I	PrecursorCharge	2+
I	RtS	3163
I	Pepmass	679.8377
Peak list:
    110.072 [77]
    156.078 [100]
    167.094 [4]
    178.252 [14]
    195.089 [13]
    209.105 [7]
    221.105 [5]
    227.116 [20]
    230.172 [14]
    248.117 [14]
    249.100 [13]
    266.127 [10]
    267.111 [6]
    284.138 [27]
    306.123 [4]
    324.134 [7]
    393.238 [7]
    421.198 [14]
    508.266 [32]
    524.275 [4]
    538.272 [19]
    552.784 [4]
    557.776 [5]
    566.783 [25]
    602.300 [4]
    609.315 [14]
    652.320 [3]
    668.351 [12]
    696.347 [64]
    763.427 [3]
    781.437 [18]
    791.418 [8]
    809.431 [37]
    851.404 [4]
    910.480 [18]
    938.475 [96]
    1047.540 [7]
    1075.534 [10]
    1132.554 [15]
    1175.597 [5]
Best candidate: (+229.16)-YDTSIEHGAH, almost certain, 99%
Modifications: a TMT 6/10/11-plex tag on the N-terminus; Precursor mass error: +10.5 ppm; Matched intensity: 93%; Bond coverage: 9 of 9; Precursor neutral mass: 1357.661 Da; Termini: one end was not made by the enzyme; Order not shown by the fragments: none
Peak annotations: 110.072: Imm-H, 156.078: y1, 167.094: HG-CO internal, 195.089: HG internal, 209.105: y2-H2O, 227.116: y2, 230.172: tag ion, 249.100: EH-H2O internal, 266.127: y3-H2O, 267.111: EH internal, 284.138: y3, 306.123: EHG-H2O internal, 324.134: EHG internal, 393.238: b1, 421.198: y4, 508.266: b2, 538.272: b7++, 557.776: b8-H2O++, 566.783: b8++, 602.300: b9++, 609.315: b3, 668.351: a4, 696.347: b4, 781.437: a5, 791.418: b5-H2O, 809.431: b5, 851.404: y8, 910.480: a6, 938.475: b6, 1047.540: a7, 1075.534: b7, 1132.554: b8

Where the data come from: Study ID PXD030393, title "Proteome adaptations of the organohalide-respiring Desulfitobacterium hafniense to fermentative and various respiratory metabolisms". The sample was taken from Desulfitobacterium hafniense DCB-2. Digestion enzyme: trypsin. MS2 spectra: HCD, acquired on Orbitrap Fusion Lumos.